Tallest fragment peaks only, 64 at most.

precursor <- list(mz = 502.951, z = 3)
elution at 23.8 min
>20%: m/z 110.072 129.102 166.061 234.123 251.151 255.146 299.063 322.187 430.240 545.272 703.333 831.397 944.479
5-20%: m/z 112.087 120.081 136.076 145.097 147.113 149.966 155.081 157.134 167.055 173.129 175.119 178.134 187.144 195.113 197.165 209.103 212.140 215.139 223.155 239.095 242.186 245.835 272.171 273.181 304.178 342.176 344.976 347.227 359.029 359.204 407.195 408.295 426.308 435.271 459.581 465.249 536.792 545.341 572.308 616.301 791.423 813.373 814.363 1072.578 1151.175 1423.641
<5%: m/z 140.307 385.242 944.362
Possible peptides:
  LHALKLQSADASPR (prob. 99%)
Matched intensity: 52%
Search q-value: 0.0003
From protein: Neuroendocrine secretory protein 55 (Gnas, Q792G6)
Residues: 170-183
Order taken from the database: L1-H2
Identified fragments: 110.072 is immonium H, 112.087 is immonium R-NH3, 175.119 is y1, 209.103 is int(HA), 223.155 is a2, 242.186 is int(LK), 251.151 is b2, 255.146 is y2-NH3, 272.171 is y2, 273.181 is b5-H2O++, 304.178 is b3-H2O, 322.187 is b3, 342.176 is y3-NH3, 359.204 is y3, 407.195 is y8-H2O++, 426.308 is int(ALKL), 430.240 is y4, 435.271 is b4, 536.792 is y10++, 545.272 is y5, 616.301 is y6, 703.333 is y7, 814.363 is y8-NH3, 831.397 is y8, 944.479 is y9, 1072.578 is y10

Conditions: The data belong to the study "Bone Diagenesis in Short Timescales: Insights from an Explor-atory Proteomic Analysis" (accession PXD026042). The biological source of the sample is Rattus rattus. Sample conditions: material: limb bone; extract: acid-insoluble guanidine hydrochloride extract. Proteins were digested with trypsin. The instrument used was Q Exactive HF.